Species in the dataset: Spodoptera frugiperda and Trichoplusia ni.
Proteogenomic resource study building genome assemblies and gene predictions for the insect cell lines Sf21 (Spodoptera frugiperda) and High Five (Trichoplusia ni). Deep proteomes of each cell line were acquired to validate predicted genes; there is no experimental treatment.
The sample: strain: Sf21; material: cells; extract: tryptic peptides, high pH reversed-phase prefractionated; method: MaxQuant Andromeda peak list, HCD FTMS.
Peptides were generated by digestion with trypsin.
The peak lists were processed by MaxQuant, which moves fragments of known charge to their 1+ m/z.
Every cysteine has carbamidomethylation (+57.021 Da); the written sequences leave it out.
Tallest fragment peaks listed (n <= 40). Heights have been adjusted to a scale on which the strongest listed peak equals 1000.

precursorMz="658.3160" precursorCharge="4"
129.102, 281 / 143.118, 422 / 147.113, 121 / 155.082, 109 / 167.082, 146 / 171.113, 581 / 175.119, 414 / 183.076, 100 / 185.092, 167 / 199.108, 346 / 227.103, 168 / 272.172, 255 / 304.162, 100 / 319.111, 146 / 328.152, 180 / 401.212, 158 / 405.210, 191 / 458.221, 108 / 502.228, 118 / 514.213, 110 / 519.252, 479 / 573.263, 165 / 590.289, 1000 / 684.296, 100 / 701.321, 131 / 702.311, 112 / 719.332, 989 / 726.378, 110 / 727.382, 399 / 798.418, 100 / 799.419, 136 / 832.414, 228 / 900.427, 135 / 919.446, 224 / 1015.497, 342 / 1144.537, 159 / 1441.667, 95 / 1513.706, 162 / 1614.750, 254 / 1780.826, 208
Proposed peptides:
- TPEADADKETVKEEAPSIEANTER | very strong, 99%
Formula: C108H176N30O46; Monoisotopic mass: 2629.2355 Da; Precursor mass error: -0.2 ppm; Share of listed intensity explained: 66%; Bond coverage: 12 of 23; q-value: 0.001; Order taken from the database: T1-P2, A4-D5, A6-A15
Marked peaks:
167.082  int. PS-H2O
171.113  a2+
175.119  y1+
185.092  int. PS
199.108  b2+
227.103  int. PE
304.162  y2+
328.152  b3+
405.210  y3+
458.221  int. KEEA
502.228  y4-NH3+
514.213  b5+
519.252  y4+
573.263  y5-NH3+
590.289  y5+
701.321  y6-H2O+
702.311  y6-NH3+
719.332  y6+
832.414  y7+
919.446  y8+
1614.750  b15+
1780.826  b17-H2O+